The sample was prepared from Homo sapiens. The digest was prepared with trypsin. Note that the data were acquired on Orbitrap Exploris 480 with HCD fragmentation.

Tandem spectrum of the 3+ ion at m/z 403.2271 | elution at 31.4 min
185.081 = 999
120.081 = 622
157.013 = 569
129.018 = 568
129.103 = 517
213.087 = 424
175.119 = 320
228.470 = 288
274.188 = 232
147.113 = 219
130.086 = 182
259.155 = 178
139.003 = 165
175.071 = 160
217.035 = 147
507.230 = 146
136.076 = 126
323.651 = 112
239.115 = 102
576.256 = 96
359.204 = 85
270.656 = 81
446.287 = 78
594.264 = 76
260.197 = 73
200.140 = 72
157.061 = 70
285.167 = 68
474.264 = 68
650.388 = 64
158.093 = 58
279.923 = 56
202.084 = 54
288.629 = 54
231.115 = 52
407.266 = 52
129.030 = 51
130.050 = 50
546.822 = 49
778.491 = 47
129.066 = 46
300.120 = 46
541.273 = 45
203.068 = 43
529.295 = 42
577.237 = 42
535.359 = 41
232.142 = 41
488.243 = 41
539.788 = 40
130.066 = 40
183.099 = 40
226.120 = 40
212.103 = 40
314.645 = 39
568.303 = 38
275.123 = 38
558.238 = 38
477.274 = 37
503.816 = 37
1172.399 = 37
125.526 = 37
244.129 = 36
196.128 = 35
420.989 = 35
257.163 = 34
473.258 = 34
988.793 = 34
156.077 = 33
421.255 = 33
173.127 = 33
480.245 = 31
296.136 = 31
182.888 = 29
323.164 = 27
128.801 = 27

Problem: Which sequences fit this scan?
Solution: DSNLKDKFIK, probability 0.99

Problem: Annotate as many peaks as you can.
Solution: 147.113 = y1 +K, 260.197 = y2 +I, 407.266 = y3 +F, 535.359 = y4 +K, 650.388 = y5 +D, 778.491 = y6 +K, 446.287 = y7^2 +L, 546.822 = y9^2 +SN, 203.068 = b2 +DS, 129.103 = y1-H2O, 130.086 = y1-NH3, 175.071 = a2, 120.081 = imm. F

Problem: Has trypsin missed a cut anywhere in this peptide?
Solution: 2 (after K5 and K7).

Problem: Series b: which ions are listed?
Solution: b2.

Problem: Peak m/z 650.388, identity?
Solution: It is y5 at m/z 650.388: the last 5 residues (DKFIK), charge 1+.

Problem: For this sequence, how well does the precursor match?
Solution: -1.1 ppm, based on a calculated m/z of 403.2276.